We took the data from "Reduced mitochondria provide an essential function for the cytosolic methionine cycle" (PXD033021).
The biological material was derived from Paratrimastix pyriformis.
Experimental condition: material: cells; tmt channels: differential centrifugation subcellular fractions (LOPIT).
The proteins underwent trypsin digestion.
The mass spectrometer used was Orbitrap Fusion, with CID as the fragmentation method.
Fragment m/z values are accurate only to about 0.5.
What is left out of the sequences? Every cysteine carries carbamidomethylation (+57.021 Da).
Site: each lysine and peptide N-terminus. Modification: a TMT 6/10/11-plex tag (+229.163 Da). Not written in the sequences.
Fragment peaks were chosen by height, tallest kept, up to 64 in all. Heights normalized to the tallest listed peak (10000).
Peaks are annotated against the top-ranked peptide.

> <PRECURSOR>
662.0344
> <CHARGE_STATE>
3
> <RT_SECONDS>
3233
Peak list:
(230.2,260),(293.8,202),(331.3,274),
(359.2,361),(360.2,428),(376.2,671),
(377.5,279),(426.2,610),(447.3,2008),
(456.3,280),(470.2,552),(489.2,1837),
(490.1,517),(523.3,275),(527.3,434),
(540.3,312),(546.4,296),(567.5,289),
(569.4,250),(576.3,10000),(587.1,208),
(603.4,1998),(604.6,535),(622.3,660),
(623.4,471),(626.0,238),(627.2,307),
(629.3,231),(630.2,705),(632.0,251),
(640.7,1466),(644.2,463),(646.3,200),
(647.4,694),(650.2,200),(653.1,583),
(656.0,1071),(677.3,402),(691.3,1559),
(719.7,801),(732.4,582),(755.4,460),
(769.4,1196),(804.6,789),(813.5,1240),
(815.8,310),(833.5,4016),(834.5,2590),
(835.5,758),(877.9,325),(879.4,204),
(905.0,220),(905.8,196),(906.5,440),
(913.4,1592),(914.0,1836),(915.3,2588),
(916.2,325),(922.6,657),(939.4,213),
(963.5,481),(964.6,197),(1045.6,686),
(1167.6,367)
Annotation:
mz,ion
376.2,y1+ +K
447.3,y2+ +A
546.4,y3+ +V
603.4,y4+ +G
732.4,y5+ +E
833.5,y6+ +T
1045.6,y8+ +PD
523.3,y8++
813.5,y14++
470.2,b7++
576.3,b9++ +PD
719.7,b12++ +TEG
569.4,b3-NH3+
331.3,a1+
656.0,prec-H2O+++
834.5,y6+ isotope
Proposed peptides: {"EARPQGAPDTEGVAK": "very strong"}
Elemental formula: C79[13C]8H144N22[15N]2O28
Calculated mass: 1983.0791 Da
Matched intensity: 49%
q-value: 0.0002